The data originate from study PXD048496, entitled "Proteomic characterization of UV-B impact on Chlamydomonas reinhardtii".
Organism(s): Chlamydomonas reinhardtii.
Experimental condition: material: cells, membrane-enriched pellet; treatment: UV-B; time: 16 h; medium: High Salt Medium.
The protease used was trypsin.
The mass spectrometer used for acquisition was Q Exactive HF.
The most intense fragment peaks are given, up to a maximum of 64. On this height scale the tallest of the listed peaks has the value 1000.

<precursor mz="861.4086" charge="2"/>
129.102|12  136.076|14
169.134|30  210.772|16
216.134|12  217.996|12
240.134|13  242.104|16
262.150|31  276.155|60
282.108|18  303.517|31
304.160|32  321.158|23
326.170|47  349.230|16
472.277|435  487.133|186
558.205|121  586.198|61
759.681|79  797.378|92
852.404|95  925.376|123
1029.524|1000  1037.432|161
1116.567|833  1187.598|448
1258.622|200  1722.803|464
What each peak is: y2 at 262.150; y10 at 1029.524; y11 at 1116.567; y12 at 1187.598; y13 at 1258.622; y16^2+ at 797.378; precursor-18^2+ at 852.404; imm. Y at 136.076
Ranking:
#1 GAGYDAASPSALQAAESR (0.90)
PTMs: none; Elemental formula: C71H112N22O28; Theoretical neutral mass: 1720.8016 Da; Source protein: CRM domain-containing protein (CHLRE_14g630301v5, A0A2K3CYN2); Neutral mass: 1720.803 Da